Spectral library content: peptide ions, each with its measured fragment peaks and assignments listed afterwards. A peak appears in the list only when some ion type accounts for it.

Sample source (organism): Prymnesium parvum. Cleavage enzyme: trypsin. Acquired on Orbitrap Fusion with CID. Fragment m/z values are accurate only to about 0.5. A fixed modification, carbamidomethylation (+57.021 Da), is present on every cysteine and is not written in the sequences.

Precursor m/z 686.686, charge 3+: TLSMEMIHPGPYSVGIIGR
mz:215.17 ab:9 b2; mz:284.15 ab:3 b3-H2O; mz:302.21 ab:2 b3; mz:515.35 ab:7 y5; mz:558.33 ab:16 y11^2; mz:562.24 ab:2 b5; mz:609.48 ab:9 y17-H2O^3; mz:626.84 ab:9 y12^2; mz:674.74 ab:9 y13-H2O^2 or y13-NH3^2; mz:675.32 ab:3 b6-H2O
mz:748.90 ab:9 y14^2; mz:788.29 ab:3 b7-H2O; mz:806.50 ab:3 b7; mz:813.44 ab:11 y15^2; mz:878.98 ab:10 y16^2; mz:922.50 ab:100 y17^2; mz:943.41 ab:2 b8; mz:1115.61 ab:5 y11
Reliability: 0.99

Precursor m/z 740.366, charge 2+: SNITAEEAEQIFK
mz:294.27 ab:100 y2; mz:315.14 ab:60 b3; mz:398.15 ab:24 b4-H2O; mz:407.32 ab:45 y3; mz:416.24 ab:53 b4; mz:469.24 ab:55 b5-H2O; mz:535.34 ab:92 y4; mz:598.29 ab:25 b6-H2O; mz:599.33 ab:27 b6-NH3; mz:616.31 ab:56 b6
mz:664.46 ab:70 y5; mz:728.32 ab:35 b7-NH3; mz:732.35 ab:76 precursor-NH3^2; mz:735.35 ab:49 y6; mz:816.50 ab:31 b8; mz:945.46 ab:50 b9; mz:993.49 ab:83 y8; mz:1064.52 ab:40 y9; mz:1073.44 ab:31 b10; mz:1165.46 ab:27 y10
mz:1186.45 ab:39 b11
Reliability: 0.99

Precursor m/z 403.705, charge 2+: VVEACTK
mz:130.09 ab:2 y1-NH3; mz:171.15 ab:35 a2; mz:199.18 ab:46 b2; mz:230.11 ab:4 y2-H2O; mz:328.19 ab:5 b3; mz:354.13 ab:2 y6^2; mz:371.26 ab:6 a4; mz:394.67 ab:12 precursor-H2O^2; mz:479.22 ab:10 y4; mz:559.30 ab:9 b5
mz:560.33 ab:3 b5 isotope; mz:608.32 ab:100 y5; mz:707.40 ab:4 y6
Reliability: 0.99

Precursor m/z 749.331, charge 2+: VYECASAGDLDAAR
mz:235.13 ab:9 a2; mz:263.19 ab:14 b2; mz:317.13 ab:9 y3; mz:623.38 ab:13 b5; mz:660.20 ab:7 y6; mz:700.09 ab:16 y13^2; mz:717.31 ab:100 y7; mz:740.31 ab:58 precursor-H2O^2; mz:781.30 ab:8 b7; mz:788.32 ab:15 y8
mz:875.49 ab:68 y9; mz:946.48 ab:23 y10; mz:1066.49 ab:13 b10; mz:1106.47 ab:35 y11; mz:1235.52 ab:32 y12; mz:1323.57 ab:10 b13
Reliability: 0.99

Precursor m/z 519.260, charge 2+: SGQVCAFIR
mz:175.12 ab:23 y1; mz:271.14 ab:8 y2-NH3; mz:273.09 ab:33 b3; mz:288.21 ab:26 y2; mz:344.25 ab:12 a4; mz:355.12 ab:7 b4-NH3; mz:372.19 ab:35 b4; mz:435.29 ab:20 y3; mz:447.24 ab:20 y7^2; mz:506.28 ab:24 y4
mz:510.27 ab:74 precursor-H2O^2; mz:532.24 ab:6 b5; mz:603.23 ab:8 b6; mz:666.42 ab:100 y5; mz:750.40 ab:15 b7; mz:765.51 ab:74 y6; mz:863.40 ab:20 b8
Reliability: 0.99